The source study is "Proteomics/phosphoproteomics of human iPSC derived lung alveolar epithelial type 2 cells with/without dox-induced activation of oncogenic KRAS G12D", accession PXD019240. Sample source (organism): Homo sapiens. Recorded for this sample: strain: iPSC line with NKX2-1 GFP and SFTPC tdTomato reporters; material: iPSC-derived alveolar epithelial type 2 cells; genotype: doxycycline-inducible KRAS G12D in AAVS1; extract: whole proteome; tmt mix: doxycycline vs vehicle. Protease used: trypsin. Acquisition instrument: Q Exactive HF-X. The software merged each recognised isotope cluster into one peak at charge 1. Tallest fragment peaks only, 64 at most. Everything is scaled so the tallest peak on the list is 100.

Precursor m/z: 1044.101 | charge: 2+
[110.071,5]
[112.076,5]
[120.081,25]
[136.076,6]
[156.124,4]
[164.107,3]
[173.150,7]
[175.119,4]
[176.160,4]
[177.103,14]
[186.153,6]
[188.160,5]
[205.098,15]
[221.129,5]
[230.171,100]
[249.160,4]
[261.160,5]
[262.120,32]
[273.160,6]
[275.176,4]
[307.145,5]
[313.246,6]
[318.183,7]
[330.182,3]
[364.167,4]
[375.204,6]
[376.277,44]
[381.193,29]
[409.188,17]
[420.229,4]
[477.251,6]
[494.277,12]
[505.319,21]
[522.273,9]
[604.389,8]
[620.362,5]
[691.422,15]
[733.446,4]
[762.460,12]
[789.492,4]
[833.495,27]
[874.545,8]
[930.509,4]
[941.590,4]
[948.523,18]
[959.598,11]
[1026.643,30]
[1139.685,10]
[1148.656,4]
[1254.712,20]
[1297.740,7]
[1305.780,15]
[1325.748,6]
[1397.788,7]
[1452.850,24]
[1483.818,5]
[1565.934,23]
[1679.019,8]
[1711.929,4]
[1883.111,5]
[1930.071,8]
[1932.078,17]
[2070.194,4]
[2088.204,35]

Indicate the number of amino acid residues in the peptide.
It has 15 residues.

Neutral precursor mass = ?
2086.187 Da, calculated as (m/z − 1.00728) × 2.

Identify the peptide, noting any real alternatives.
1. GFGFILFK[TMT6plex]DAASVEK[TMT6plex] | very strong, 99%

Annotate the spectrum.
{"cleaved tag": 230.171, "y1": 376.277, "b3": 262.120, "a4": 381.193, "y6": 833.495, "F immonium": 120.081, "y9": 1452.850, "y10": 1565.934, "y2": 505.319, "b9": 1254.712, "y7": 948.523, "b4": 409.188, "y8": 1305.780, "b2": 205.098, "y4": 691.422, "a2": 177.103, "y5": 762.460, "a5": 494.277, "b8": 1139.685, "b5": 522.273, "y11": 1679.019, "y3": 604.389, "internal GFI": 318.183, "b10": 1325.748, "internal FI": 261.160, "y13": 1883.111, "b12": 1483.818, "internal FK[TMT6plex]D": 620.362, "internal LFK[TMT6plex]D": 733.446, "b14": 1711.929, "y7-H2O": 930.509}